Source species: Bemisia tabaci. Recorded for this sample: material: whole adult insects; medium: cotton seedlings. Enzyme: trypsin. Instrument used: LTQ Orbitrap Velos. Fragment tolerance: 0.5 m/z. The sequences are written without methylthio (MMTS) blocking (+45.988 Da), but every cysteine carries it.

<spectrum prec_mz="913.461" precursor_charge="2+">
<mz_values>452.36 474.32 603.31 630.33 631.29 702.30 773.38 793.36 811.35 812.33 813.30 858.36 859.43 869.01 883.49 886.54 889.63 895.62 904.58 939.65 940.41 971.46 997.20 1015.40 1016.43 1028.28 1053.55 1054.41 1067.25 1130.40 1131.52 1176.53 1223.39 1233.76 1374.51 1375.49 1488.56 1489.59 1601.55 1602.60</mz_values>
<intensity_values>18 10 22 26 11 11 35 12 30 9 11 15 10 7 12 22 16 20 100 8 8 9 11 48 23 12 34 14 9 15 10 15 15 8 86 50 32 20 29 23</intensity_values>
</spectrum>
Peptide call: HSLNPFDEIAVEEAVR
Estimated confidence: very strong
Close rivals: none in contention
Chemical formula: C80H124N22O27 | Monoisotopic mass: 1824.9006 Da | Explained intensity: 79% | Backbone bonds with an ion: 10 of 15 | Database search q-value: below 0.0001 | From protein: Electron transfer flavoprotein subunit beta (BEMITA_LOCUS3692, A0A9P0EYD9) | Residues: 34-49 | Organism: Bemisia tabaci | Precursor neutral mass: 1824.907 Da
Ion assignments: 474.32 -> y4; 603.31 -> y5; 702.30 -> y6; 773.38 -> y7; 886.54 -> y8; 1015.40 -> y9; 1130.40 -> y10; 1374.51 -> y12; 1488.56 -> y13; 1601.55 -> y14; 452.36 -> b4; 811.35 -> b7; 1053.55 -> b9; 1223.39 -> b11; 630.33 -> y11-H2O++; 793.36 -> b7-H2O; 904.58 -> p-H2O++; 812.33 -> b7 iso1; 1016.43 -> y9 iso1; 1054.41 -> b9 iso1; 1131.52 -> y10 iso1; 1375.49 -> y12 iso1; 1489.59 -> y13 iso1; 1602.60 -> y14 iso1